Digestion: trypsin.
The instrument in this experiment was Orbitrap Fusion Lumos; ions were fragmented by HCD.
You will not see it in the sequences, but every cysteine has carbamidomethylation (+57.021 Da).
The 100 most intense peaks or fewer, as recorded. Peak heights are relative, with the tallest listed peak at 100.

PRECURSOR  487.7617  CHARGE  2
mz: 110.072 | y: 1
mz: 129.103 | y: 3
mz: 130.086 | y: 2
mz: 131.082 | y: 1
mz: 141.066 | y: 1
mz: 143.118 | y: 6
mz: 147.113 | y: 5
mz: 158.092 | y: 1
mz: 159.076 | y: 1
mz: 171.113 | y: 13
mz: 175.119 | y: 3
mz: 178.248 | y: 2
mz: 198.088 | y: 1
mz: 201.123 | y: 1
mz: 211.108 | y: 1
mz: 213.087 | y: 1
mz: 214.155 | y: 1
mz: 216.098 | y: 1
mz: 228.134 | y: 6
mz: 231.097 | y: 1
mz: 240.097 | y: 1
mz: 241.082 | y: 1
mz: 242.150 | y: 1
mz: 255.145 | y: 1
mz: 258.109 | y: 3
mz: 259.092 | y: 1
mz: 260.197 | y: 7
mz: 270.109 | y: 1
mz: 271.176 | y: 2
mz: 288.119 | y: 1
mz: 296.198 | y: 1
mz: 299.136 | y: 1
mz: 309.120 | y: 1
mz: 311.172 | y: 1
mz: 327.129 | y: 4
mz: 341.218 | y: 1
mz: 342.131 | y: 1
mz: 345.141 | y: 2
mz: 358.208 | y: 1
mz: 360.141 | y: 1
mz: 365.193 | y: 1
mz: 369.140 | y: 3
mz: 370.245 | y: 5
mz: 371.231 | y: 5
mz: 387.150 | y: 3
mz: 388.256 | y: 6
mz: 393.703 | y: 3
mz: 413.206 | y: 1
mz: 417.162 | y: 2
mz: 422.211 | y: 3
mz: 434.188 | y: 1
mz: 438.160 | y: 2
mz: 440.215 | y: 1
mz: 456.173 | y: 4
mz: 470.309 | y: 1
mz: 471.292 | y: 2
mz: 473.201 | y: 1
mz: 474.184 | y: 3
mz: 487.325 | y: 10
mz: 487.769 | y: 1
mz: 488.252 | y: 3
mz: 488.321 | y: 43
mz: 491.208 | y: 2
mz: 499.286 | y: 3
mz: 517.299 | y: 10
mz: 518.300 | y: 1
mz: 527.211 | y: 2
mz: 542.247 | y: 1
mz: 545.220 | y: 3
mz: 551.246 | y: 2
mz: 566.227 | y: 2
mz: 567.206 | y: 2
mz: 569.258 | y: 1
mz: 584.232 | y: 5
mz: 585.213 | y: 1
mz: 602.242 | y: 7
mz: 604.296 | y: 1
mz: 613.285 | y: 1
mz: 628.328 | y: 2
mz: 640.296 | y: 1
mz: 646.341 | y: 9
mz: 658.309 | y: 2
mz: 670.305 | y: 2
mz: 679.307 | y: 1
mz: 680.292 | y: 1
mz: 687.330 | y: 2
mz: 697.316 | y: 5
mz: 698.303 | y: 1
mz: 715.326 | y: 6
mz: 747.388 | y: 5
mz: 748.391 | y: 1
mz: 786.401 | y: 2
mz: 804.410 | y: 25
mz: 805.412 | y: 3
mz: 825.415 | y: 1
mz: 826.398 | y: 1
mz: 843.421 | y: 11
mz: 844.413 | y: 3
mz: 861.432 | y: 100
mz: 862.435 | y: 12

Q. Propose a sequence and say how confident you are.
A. IGGTEEQIK, almost certain

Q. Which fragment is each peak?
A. 129.103 is y1-H2O | 130.086 is y1-NH3 | 131.082 is internal GT-CO | 141.066 is internal GT-H2O | 143.118 is a2 | 147.113 is y1 | 159.076 is internal GT | 171.113 is b2 | 198.088 is internal GGT-H2O | 213.087 is internal TE-H2O | 214.155 is internal QI-CO | 216.098 is internal GGT | 228.134 is b3 | 231.097 is internal TE | 240.097 is internal EQ-H2O | 241.082 is internal EE-H2O | 242.150 is internal QI | 258.109 is internal EQ | 259.092 is internal EE | 260.197 is y2 | 270.109 is internal GTE-H2O | 288.119 is internal GTE | 311.172 is b4-H2O | 342.131 is internal TEE-H2O | 345.141 is internal GGTE | 360.141 is internal TEE | 365.193 is y6-H2O++ | 369.140 is internal EEQ-H2O | 370.245 is y3-H2O | 371.231 is y3-NH3 | 387.150 is internal EEQ | 388.256 is y3 | 393.703 is y7-H2O++ | 417.162 is internal GTEE | 422.211 is y8-H2O++ | 440.215 is b5-H2O | 499.286 is y4-H2O | 517.299 is y4 | 518.300 is y4 isotope | 569.258 is b6-H2O | 628.328 is y5-H2O | 646.341 is y5 | 687.330 is a7 | 697.316 is b7-H2O | 698.303 is b7-NH3 | 715.326 is b7 | 747.388 is y6 | 748.391 is y6 isotope | 786.401 is y7-H2O | 804.410 is y7 | 805.412 is y7 isotope | 843.421 is y8-H2O | 844.413 is y8-NH3 | 861.432 is y8 | 862.435 is y8 isotope